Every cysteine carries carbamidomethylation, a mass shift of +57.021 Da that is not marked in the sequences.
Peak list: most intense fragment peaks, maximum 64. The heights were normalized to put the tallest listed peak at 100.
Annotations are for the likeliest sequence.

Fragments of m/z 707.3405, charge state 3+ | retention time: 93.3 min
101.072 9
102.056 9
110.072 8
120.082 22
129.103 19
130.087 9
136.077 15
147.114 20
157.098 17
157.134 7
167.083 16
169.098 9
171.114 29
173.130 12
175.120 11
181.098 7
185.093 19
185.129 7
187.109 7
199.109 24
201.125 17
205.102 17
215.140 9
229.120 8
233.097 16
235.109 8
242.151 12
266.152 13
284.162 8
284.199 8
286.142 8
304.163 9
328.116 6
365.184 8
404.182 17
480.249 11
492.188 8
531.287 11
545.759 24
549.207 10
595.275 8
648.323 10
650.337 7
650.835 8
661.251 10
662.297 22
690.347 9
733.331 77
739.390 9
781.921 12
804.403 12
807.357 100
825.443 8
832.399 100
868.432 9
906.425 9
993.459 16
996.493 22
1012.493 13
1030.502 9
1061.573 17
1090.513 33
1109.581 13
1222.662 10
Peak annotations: [(101.072, "imm. Q"), (102.056, "imm. E"), (110.072, "imm. H"), (120.082, "imm. F"), (129.103, "y1-H2O"), (130.087, "y1-NH3"), (147.114, "y1"), (157.098, "internal PS-CO"), (157.134, "internal LA-CO"), (167.083, "internal PS-H2O"), (169.098, "internal SV-H2O"), (171.114, "internal GL"), (181.098, "internal PT-H2O"), (185.093, "internal PS"), (185.129, "internal LA"), (187.109, "internal SV"), (199.109, "internal PT"), (242.151, "internal GLA"), (266.152, "internal PSV-H2O"), (284.162, "internal PSV"), (284.199, "internal LAV"), (286.142, "internal TPS"), (328.116, "internal PDD"), (404.182, "y7++"), (480.249, "y4"), (492.188, "b4"), (545.759, "y10++"), (549.207, "b5"), (595.275, "y5"), (648.323, "b13-H2O++"), (661.251, "internal PDDFAD"), (662.297, "b6"), (733.331, "b7"), (804.403, "a8"), (807.357, "y7"), (832.399, "b8"), (906.425, "y8"), (993.459, "y9"), (1012.493, "b10-H2O"), (1030.502, "b10"), (1090.513, "y10")]
Candidates:
  [-17.0265]-QENHGLAVPTPSVPDDFADK [0.99]
Modifications: cyclisation to pyroglutamate on the N-terminus | Chemical formula: C93H138N24O33 | Precursor mass error: +6.5 ppm | Intensity explained: 75% | Protein match: Uncharacterized protein C6orf132 (C6orf132, Q5T0Z8) | Residues: 87-106 | Species: Homo sapiens | Precursor neutral mass: 2119.000 Da | Residues whose order the peaks leave open: Q1-H4, P9-T10, P14-D15, F17-D19

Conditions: Source species: Homo sapiens. Sample details: material: saliva; clinical group: healthy; fraction: 4. The method of fragmentation was HCD.